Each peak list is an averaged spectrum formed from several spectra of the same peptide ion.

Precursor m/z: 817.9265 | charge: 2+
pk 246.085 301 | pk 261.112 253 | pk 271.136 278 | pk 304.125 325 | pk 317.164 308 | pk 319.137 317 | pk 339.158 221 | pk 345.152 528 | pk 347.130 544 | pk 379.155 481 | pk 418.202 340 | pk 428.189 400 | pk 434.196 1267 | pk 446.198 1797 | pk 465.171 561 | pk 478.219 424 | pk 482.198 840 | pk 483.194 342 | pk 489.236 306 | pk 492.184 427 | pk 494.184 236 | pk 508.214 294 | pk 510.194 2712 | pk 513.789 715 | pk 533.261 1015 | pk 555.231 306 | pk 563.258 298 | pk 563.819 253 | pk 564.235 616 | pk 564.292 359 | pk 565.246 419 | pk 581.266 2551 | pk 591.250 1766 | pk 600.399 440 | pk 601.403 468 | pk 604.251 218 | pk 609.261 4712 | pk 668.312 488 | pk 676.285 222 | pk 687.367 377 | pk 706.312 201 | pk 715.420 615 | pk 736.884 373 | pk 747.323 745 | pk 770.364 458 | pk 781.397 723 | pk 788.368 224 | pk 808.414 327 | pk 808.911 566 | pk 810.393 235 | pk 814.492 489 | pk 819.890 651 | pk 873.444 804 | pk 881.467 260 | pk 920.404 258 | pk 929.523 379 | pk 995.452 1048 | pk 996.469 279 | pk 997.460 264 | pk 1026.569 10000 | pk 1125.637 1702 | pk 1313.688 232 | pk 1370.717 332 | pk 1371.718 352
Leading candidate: YTGGMVPDVN(deam)QIIVK - 90%; YTGGMVPDVNQ(deam)IIVK - 10%
Positional isomers that this scan does not fully resolve.
Modified residues: deamidation on N10; Molecular formula: C73H119N17O23S; Calculated monoisotopic mass: 1633.8385 Da; Order not fixed by the main ion series: Y1-T2, Q11-K15
Labelled peaks (best match):
246.085  internal GGM
304.125  b3-H2O+
345.152  internal GGMV
347.130  internal TGGM
379.155  b4+
482.198  a5+
483.194  a5+ isotope
492.184  b5-H2O+
510.194  b5+
513.789  y9++
555.231  internal PDVN(deam)Q
581.266  a6+
591.250  b6-H2O+
600.399  y5+
609.261  b6+
668.312  internal PDVN(deam)QI
706.312  b7+
715.420  y6+
808.911  precursor-H2O++
814.492  y7+
920.404  b9+
929.523  y8+
1026.569  y9+
1125.637  y10+
1313.688  y12+
1370.717  y13+
1371.718  y13+ isotope

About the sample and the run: The specimen is from Zea mays. Fragmentation was done with CID.